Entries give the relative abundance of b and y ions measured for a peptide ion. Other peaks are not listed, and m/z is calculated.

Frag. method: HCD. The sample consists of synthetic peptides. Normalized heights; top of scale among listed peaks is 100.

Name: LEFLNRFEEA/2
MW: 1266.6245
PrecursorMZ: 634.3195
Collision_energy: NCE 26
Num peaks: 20
219.0975 8 y2
243.1339 73 b2
348.1401 2 y3
387.2189 1 b6 2+
390.2024 23 b3
495.2086 2 y4
503.2864 3 b4
513.2562 9 y8 2+
525.2744 7 b8 2+
577.7775 1 y9 2+
589.7957 9 b9 2+
651.3097 7 y5
765.3526 39 y6
773.4304 8 b6
878.4366 35 y7
920.4988 10 b7
1025.5051 100 y8
1049.5415 32 b8
1154.5476 14 y9
1178.5841 2 b9

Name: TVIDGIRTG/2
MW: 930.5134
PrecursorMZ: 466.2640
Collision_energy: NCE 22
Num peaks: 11
201.1234 51 b2
314.2074 7 b3
333.1881 3 y3
366.2060 15 y7 2+
415.7402 1 y8 2+
429.2344 2 b4
446.2722 2 y4
503.2936 13 y5
618.3206 35 y6
731.4046 100 y7
755.4410 2 b7

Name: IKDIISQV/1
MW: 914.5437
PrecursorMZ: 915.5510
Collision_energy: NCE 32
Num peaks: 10
242.1863 27 b2
246.1448 7 y2
333.1768 12 y3
357.2133 87 b3
446.2609 7 y4
470.2973 100 b4
583.3813 47 b5
670.4134 19 b6
798.4720 23 b7
802.4669 6 y7

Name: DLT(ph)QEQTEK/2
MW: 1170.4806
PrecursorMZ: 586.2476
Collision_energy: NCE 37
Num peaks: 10
147.1128 68 y1
229.1183 37 b2
276.1554 34 y2
377.2031 80 y3
381.6851 5 y6 2+
410.1323 13 b3
505.2617 55 y4
634.3043 100 y5
762.3629 76 y6
943.3768 6 y7

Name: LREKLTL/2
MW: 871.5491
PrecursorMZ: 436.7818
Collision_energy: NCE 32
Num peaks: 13
132.1019 64 y1
233.1496 84 y2
264.1686 4 b4 2+
270.1924 12 b2
320.7107 47 b5 2+
371.2345 61 b6 2+
380.2398 53 y6 2+
399.2350 17 b3
527.3300 100 b4
603.3712 3 y5
640.4141 84 b5
741.4617 20 b6
759.4723 35 y6

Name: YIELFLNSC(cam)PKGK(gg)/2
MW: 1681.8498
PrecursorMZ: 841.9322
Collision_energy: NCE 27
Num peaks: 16
261.1557 18 y1
277.1547 35 b2
318.1772 18 y2
406.1973 85 b3
519.2813 30 b4
543.3250 64 y4
666.3497 26 b5
703.3556 20 y5
703.8585 26 y11 2+
779.4338 26 b6
790.3876 52 y6
904.4305 100 y7
1017.5146 89 y8
1164.5830 91 y9
1277.6671 34 y10
1406.7097 32 y11

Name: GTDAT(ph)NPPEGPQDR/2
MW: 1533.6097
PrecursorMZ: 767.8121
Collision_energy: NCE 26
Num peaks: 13
175.1190 2 y1
274.1034 4 b3
345.1405 4 b4
448.2170 20 y8 2+
515.2573 4 y4
572.2787 16 y5
640.1974 3 b6
701.3213 6 y6
737.2502 2 b7
798.3741 19 y7
895.4268 100 y8
1009.4697 7 y9
1190.4838 3 y10

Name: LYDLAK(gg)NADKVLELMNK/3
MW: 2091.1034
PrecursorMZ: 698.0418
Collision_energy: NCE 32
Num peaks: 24
147.1128 11 y1
261.1557 30 y2
277.1547 23 b2
392.1816 54 b3
487.7888 2 y8 2+
505.2803 23 y4
545.3022 2 y9 2+
576.3028 2 b5
634.3229 17 y5
637.8423 7 y11 2+
747.4069 25 y6
758.9113 30 y12 2+
794.4298 49 y13 2+
818.4407 2 b6
846.4753 13 y7
850.9645 33 b14 2+
908.4853 100 y15 2+
932.4836 4 b7
974.5703 9 y8
990.0170 39 y16 2+
1003.5207 3 b8
1089.5973 9 y9
1160.6344 7 y10
1274.6772 15 y11